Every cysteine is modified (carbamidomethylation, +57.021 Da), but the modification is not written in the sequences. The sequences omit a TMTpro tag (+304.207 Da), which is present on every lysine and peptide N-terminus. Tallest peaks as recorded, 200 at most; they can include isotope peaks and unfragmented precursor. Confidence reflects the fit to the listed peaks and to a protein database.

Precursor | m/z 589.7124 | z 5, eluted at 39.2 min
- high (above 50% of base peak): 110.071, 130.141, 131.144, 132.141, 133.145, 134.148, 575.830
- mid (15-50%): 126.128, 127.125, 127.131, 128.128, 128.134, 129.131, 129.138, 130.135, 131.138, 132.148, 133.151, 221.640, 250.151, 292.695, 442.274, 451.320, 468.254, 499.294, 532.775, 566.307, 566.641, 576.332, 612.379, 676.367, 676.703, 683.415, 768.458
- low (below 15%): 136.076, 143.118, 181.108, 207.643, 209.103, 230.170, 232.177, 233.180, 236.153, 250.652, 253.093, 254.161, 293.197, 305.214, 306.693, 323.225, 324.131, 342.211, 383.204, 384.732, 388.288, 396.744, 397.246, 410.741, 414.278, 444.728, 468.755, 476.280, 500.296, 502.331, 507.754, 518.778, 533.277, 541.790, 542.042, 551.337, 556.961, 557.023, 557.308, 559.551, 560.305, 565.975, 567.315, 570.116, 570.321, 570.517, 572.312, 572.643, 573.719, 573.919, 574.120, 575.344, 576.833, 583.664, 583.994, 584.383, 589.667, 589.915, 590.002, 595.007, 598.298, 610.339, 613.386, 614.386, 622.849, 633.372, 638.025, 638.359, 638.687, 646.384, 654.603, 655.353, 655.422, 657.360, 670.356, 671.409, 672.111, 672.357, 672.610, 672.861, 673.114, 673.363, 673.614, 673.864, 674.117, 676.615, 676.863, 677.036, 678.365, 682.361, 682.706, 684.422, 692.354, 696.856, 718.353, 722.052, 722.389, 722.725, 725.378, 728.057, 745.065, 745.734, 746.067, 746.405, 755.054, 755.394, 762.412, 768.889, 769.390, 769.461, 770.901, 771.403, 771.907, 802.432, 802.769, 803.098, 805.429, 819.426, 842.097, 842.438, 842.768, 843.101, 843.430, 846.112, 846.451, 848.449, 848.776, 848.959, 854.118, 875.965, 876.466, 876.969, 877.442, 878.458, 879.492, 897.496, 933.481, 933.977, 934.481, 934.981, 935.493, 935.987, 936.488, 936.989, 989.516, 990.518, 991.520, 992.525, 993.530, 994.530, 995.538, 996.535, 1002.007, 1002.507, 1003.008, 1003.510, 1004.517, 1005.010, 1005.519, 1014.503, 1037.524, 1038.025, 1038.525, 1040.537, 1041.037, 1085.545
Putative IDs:
#1 HGLAHDEMKS[+79.9663]PREPGYK (99%)
Mods: phosphorylation on S10
Elemental formula: C108[13C]21H206N29[15N]6O38PS
Theoretical neutral mass: 2943.5248 Da
Precursor error: +0.3 ppm
Bond coverage: 13 of 16
Source protein: Thyroid hormone receptor-associated protein 3 (THRAP3, Q9Y2W1)
Residues: 689-705
Order taken from the database: K9-S10, P11-R12, G15-Y16
What each peak is:
H immonium: 110.071
reporter: 126.128
reporter: 127.125
reporter: 127.131
reporter: 128.128
reporter: 128.134
reporter: 129.131
reporter: 129.138
reporter: 130.135
reporter: 130.141
reporter: 131.138
reporter: 131.144
reporter: 132.141
reporter: 132.148
reporter: 133.145
reporter: 133.151
reporter: 134.148
Y immonium: 136.076
int. AH-CO: 181.108
int. AH: 209.103
b1^2: 221.640
b2^2: 250.151
b2^2 13C: 250.652
int. HD: 253.093
int. PR: 254.161
whole tag: 305.214
b3^2: 306.693
int. AHD: 324.131
b4^2: 342.211
int. PRE: 383.204
y4^2: 384.732
b5^2: 410.741
a1: 414.278
b1: 442.274
y1: 451.320
b6^2: 468.254
b6^2 13C: 468.755
b2: 499.294
b2 13C: 500.296
b7^2: 532.775
b7^2 13C: 533.277
p-H3PO4^5: 570.116
p-H3PO4^5 13C: 570.321
p-H3PO4^5 13C2: 570.517
y7^2: 575.830
y7^2 13C: 576.332
y7^2 13C2: 576.833
y9^3: 583.994
a3: 584.383
b8^2: 598.298
y8-H3PO4^2: 610.339
b3: 612.379
b3 13C: 613.386
a4: 655.422
y3: 671.409
b4: 683.415
b4 13C: 684.422
y4: 768.458
y4 13C: 769.461
y5-H2O: 879.492
y5: 897.496
b6: 935.493
b6 13C: 936.488

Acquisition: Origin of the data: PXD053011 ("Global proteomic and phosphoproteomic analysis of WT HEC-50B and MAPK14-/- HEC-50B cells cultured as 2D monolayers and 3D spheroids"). Sample: Homo sapiens. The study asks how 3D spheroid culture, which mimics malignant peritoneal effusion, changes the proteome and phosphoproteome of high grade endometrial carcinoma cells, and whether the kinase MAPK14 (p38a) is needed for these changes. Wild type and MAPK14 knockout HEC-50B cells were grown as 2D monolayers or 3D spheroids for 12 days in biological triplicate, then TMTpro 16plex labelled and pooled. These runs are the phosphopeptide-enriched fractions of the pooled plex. Sample details: strain: HEC-50B; material: cells; time: 12 days culture; extract: phosphopeptides (Fe-NTA enrichment); mixed conditions: wild type and MAPK14 knockout, 2D monolayer and 3D spheroid; fraction: 2. The digesting enzyme was trypsin. Measured on Orbitrap Exploris 480 (HCD).